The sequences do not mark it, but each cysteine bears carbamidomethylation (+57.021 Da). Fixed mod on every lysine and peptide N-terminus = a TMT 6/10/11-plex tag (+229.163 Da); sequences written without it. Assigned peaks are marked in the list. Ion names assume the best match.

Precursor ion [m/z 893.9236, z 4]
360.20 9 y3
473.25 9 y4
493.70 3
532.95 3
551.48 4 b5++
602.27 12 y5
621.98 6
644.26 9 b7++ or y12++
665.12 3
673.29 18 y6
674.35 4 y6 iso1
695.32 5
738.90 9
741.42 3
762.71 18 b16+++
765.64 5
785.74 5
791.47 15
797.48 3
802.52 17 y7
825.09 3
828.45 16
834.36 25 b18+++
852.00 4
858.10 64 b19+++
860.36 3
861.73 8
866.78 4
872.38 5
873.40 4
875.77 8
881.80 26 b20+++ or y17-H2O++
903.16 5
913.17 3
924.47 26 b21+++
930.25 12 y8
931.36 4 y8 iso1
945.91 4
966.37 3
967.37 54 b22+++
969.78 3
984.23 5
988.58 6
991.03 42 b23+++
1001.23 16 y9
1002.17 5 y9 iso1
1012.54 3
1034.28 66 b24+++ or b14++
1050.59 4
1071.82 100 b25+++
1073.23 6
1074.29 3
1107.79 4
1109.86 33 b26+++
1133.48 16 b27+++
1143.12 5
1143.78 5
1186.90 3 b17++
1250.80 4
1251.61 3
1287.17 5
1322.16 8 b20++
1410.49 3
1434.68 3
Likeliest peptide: RKQDDADQDMMM[+15.9949]AGM[+15.9949]ASQAAQEAEINAR - unlikely; alternatively RKQDDADQDMM[+15.9949]MAGM[+15.9949]ASQAAQEAEINAR - unlikely; alternatively RKQDDADQDMM[+15.9949]M[+15.9949]AGMASQAAQEAEINAR - unlikely; alternatively RKQDDADQDM[+15.9949]MM[+15.9949]AGMASQAAQEAEINAR - unlikely

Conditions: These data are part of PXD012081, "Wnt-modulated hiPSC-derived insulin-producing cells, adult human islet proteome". This sample is of Homo sapiens origin. The protein sample was treated with trypsin for digestion. Fragmentation: CID; instrument: Orbitrap Fusion. Fragment m/z values are accurate only to about 0.5.